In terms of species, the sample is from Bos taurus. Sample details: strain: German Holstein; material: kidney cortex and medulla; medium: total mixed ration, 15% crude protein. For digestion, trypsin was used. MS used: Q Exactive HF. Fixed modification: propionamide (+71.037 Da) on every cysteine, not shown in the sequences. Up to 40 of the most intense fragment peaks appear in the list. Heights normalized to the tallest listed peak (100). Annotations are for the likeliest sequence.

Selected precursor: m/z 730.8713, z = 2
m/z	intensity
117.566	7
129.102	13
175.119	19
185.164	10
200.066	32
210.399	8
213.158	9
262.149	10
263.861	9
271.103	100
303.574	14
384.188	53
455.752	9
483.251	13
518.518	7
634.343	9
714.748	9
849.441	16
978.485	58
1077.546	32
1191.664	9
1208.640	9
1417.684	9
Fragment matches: 175.119 -> y1, 262.149 -> y2, 634.343 -> y6, 849.441 -> y8, 978.485 -> y9, 1077.546 -> y10, 200.066 -> b3, 271.103 -> b4, 384.188 -> b5, 483.251 -> b6, 185.164 -> internal LV-CO, 213.158 -> internal LV
Best match: [Formyl]-GGGALVENTTTGLSR
P(correct): 90%
Also possible: none
Modifications: formylation on the N-terminus; Chemical formula: C59H101N19O24; Calculated mass: 1459.7267 Da; Precursor mass error: +0.9 ppm; Intensity explained: 78%; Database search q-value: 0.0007; Protein: N-acetyltaurine hydrolase (PTER, A6QLJ8); Protein positions: 91-105